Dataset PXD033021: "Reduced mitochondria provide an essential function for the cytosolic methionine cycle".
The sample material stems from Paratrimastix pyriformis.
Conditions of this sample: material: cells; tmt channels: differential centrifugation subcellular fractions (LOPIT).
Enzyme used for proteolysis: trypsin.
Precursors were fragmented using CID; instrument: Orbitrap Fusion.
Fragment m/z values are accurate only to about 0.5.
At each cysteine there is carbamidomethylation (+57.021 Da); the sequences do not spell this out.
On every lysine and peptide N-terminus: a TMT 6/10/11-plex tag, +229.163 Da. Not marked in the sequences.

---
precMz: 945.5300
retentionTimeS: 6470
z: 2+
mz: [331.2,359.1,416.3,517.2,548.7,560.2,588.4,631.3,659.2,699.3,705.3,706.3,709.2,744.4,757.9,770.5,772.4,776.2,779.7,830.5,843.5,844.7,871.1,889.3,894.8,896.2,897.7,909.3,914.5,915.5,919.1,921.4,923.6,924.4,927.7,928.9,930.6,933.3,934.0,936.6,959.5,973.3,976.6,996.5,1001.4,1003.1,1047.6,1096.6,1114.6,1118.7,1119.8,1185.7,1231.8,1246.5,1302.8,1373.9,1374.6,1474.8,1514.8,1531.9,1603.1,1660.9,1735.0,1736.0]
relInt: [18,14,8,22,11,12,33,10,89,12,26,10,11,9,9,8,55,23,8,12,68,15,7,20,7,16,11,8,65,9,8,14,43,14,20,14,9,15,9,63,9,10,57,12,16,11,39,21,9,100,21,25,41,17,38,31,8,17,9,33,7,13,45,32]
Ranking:
1. EGTAAIAASLATNTTLR | 0.99
Mods: only the fixed ones
Precursor mass error: +1.8 ppm
Share of listed intensity explained: 72%
Bond coverage: 12 of 16
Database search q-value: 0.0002
Taxon: Paratrimastix pyriformis
Labelled peaks:
mz,ion
331.2,a1
359.1,b1
416.3,b2
517.2,b3
560.2,y11++ or a4
588.4,b4
631.3,a5
659.2,b5
705.3,y6
706.3,y6 isotope
744.4,a6
772.4,b6
776.2,y7
843.5,b7
844.7,b7 isotope
889.3,y8
914.5,b8
915.5,b8 isotope
936.6,prec-H2O++
959.5,y9-NH3
976.6,y9
1001.4,b9
1047.6,y10
1096.6,b10-H2O
1114.6,b10
1118.7,y11
1119.8,y11 isotope
1185.7,b11
1231.8,y12
1302.8,y13
1373.9,y14
1474.8,y15
1514.8,y16-NH3
1531.9,y16
1603.1,b15